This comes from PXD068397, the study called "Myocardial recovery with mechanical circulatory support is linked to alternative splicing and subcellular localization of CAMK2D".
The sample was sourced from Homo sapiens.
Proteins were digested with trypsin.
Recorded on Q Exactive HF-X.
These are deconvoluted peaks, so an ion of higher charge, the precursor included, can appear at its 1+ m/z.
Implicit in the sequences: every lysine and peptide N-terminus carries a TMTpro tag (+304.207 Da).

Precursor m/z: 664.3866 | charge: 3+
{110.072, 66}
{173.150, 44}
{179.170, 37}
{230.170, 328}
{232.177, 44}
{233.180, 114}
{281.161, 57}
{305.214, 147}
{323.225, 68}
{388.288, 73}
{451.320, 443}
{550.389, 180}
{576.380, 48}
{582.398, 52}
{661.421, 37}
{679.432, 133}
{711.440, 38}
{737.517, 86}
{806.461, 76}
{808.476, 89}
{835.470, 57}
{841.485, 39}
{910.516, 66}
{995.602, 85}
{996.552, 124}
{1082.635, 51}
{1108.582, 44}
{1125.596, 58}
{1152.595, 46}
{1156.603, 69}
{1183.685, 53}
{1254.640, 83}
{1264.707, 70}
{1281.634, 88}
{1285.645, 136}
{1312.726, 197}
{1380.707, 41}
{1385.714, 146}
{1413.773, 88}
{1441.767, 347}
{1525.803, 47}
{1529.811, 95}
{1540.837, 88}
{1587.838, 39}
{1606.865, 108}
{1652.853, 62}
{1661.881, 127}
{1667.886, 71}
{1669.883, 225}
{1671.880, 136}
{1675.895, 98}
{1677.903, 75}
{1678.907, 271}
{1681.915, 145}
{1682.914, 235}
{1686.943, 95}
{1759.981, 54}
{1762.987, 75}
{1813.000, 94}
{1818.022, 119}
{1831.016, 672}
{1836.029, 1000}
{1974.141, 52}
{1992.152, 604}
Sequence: KEESTEEVK (confidence 99%)
Elemental formula: C68[13C]21H150N14[15N]6O29; Calculated mass: 1990.1404 Da; Explained intensity: 27%; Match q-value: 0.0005; Organism: Homo sapiens; Observed mass: 1990.138 Da; Order not fixed by the main ion series: none
Ions assigned: 305.214: cleaved tag | 451.320: y1 | 550.389: y2 | 661.421: y3-H2O | 679.432: y3 | 737.517: b1 | 808.476: y4 | 995.602: b3 | 996.552: y6 | 1082.635: b4 | 1125.596: y7 | 1183.685: b5 | 1254.640: y8 | 1312.726: b6 | 1413.773: a7 | 1441.767: b7 | 1540.837: b8